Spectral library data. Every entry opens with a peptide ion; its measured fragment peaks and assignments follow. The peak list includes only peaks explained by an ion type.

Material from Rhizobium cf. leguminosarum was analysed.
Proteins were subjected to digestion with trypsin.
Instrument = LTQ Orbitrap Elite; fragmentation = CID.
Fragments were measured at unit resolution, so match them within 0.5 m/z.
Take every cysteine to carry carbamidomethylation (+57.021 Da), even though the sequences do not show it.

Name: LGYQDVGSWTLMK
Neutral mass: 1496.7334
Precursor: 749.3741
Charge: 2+
333.9 / 4 <b3+>
391.0 / 6 <y3+>
462.0 / 8 <b4+>
492.1 / 11 <y4+>
559.0 / 11 <b5-H2O+>
577.1 / 14 <b5+>
658.2 / 9 <b6-H2O+>
664.1 / 24 <y11++>
676.1 / 29 <b6+>
677.2 / 9 <b6+ iso1>
678.2 / 10 <y5+>
679.3 / 6 <y5+ iso1>
692.9 / 6 <y12++>
715.2 / 5 <b7-H2O+>
733.2 / 5 <b7+>
740.2 / 17 <parent-H2O++>
765.2 / 13 <y6+>
766.2 / 6 <y6+ iso1>
822.2 / 100 <y7+>
823.2 / 45 <y7+ iso1>
921.3 / 29 <y8+>
922.3 / 19 <y8+ iso1>
1006.3 / 6 <b9+>
1036.4 / 36 <y9+>
1164.4 / 15 <y10+>
1165.4 / 9 <y10+ iso1>
1220.4 / 7 <b11+>
1221.4 / 6 <b11+ iso1>
1351.4 / 7 <b12+>
1352.5 / 5 <b12+ iso1>
1384.5 / 5 <y12+>
Match probability: 99%

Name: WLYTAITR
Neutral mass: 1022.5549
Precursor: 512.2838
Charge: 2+
272.0 / 41 <a2+>
300.0 / 33 <b2+>
389.1 / 8 <y3+>
460.1 / 7 <y4+>
461.2 / 2 <y4+ iso1>
463.1 / 9 <b3+>
503.6 / 49 <parent-H2O++>
561.2 / 28 <y5+>
562.1 / 5 <y5+ iso1>
564.1 / 4 <b4+>
635.2 / 2 <b5+>
724.3 / 100 <y6+>
725.3 / 24 <y6+ iso1>
748.3 / 2 <b6+>
837.4 / 4 <y7+>
838.3 / 2 <y7+ iso1>
Match probability: 99%

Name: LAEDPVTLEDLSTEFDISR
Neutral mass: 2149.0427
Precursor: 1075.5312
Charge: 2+
490.2 / 7 <y4+>
625.2 / 13 <b6+>
637.2 / 23 <y5+>
726.4 / 15 <b7+>
766.3 / 10 <y6+>
767.3 / 6 <y6+ iso1>
821.4 / 9 <b8-H2O+>
822.2 / 6 <b8-H2O+ iso1>
839.4 / 28 <b8+>
840.4 / 10 <b8+ iso1>
861.5 / 35 <y15++>
867.4 / 28 <y7+>
868.3 / 9 <y7+ iso1>
919.0 / 6 <y16++>
954.4 / 62 <y8+>
955.4 / 21 <y8+ iso1>
968.4 / 25 <b9+>
1067.5 / 14 <y9+>
1178.5 / 6 <b11-H2O+>
1182.5 / 51 <y10+>
1183.5 / 20 <y10+ iso1>
1196.6 / 23 <b11+>
1197.6 / 10 <b11+ iso1>
1283.5 / 7 <b12+>
1294.7 / 7 <y11-NH3+>
1311.6 / 100 <y11+>
1312.6 / 51 <y11+ iso1>
1424.6 / 36 <y12+>
1425.6 / 25 <y12+ iso1>
1525.7 / 58 <y13+>
1526.7 / 36 <y13+ iso1>
1721.8 / 23 <y15+>
1722.9 / 27 <y15+ iso1>
1836.7 / 6 <y16+>
1888.8 / 11 <b17+>
1889.9 / 7 <b17+ iso1>
Match probability: 99%